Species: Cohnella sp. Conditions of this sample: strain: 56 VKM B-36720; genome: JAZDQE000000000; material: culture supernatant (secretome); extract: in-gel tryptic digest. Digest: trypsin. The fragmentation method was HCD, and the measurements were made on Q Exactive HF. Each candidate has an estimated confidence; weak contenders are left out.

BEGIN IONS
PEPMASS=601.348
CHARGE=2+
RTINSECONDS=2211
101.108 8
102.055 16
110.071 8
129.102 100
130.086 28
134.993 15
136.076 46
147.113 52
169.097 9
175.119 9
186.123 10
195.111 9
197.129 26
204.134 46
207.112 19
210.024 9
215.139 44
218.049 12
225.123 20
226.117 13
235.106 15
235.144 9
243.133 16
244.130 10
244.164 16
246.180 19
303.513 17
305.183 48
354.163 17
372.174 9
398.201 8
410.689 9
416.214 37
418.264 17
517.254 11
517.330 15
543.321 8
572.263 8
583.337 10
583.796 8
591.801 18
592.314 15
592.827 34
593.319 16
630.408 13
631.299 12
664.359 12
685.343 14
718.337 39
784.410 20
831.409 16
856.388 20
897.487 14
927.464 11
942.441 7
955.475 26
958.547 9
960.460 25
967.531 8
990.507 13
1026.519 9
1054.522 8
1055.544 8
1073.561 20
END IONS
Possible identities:
1) KDDNVIVITGK [fairly confident]
PTMs: none
Chemical formula: C52H92N14O18
Calculated monoisotopic mass: 1200.6714 Da
Intensity explained: 41%
Cleavages seen: 8 of 10
Residues whose order the peaks leave open: D3-V5
Ions assigned: 147.11 is y1 +K | 204.13 is y2 +G | 305.18 is y3 +T | 418.26 is y4 +I | 517.33 is y5 +V | 630.41 is y6 +I | 958.55 is y9 +DNV | 1073.56 is y10 +D | 244.13 is b2 +KD | 572.26 is b5 +DNV | 685.34 is b6 +I | 784.41 is b7 +V | 897.49 is b8 +I | 1055.54 is b10 +TG | 129.10 is y1-H2O | 130.09 is y1-NH3 | 186.12 is y2-H2O | 226.12 is b2-H2O | 101.11 is a1 | 592.83 is prec-NH3^2